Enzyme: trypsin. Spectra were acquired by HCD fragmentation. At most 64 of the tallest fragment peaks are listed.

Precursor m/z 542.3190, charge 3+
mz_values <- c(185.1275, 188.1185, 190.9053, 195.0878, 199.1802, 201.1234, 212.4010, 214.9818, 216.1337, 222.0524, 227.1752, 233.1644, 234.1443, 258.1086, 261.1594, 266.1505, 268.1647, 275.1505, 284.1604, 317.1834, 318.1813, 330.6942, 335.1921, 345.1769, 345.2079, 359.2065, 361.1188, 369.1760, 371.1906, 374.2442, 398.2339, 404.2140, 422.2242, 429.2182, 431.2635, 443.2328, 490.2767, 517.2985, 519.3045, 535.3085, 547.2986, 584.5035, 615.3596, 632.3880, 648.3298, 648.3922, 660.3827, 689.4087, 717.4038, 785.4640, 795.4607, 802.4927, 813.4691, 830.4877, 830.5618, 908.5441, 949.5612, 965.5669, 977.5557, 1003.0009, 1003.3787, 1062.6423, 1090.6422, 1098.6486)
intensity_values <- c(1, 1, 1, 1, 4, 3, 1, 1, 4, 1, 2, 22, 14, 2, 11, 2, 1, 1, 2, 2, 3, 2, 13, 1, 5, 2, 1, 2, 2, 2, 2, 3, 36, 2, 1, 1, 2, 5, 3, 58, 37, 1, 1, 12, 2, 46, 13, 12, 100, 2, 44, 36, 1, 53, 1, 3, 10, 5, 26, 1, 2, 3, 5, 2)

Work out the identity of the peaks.
| m/z | ion |
|---|---|
| 717.4038 | b7 |
| 535.3085 | y5 |
| 830.4877 | b8 |
| 648.3922 | y6 |
| 795.4607 | y7 |
| 547.2986 | b5 |
| 422.2242 | y4 |
| 802.4927 | a8 |
| 977.5557 | b9 |
| 233.1644 | int. LF-28 |
| 234.1443 | y2 |
| 335.1921 | y3 |
| 660.3827 | b6 |
| 689.4087 | a7 |
| 632.3880 | a6 |
| 261.1594 | int. LF |
| 949.5612 | a9 |
| 1090.6422 | b10 |
| 965.5669 | y9 |
| 517.2985 | y5-18 |
| 216.1337 | y2-18 |
| 199.1802 | int. IL-28 |
| 519.3045 | a5 |
| 201.1234 | int. LS |
| 318.1813 | int. GLF |
| 1062.6423 | a10 |
| 404.2140 | y4-18 |
| 908.5441 | y8 |
| 374.2442 | int. LFI |
| 398.2339 | y7^2+ |
| 227.1752 | int. IL |
| 490.2767 | b4 |
| 317.1834 | y3-18 |
| 359.2065 | b7^2+ |
| 330.6942 | b6^2+ |
| 813.4691 | b8-17 |
| 431.2635 | int. LGLF |

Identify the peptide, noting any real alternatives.
RYLGGLGLFILSTSK (confidence 99%)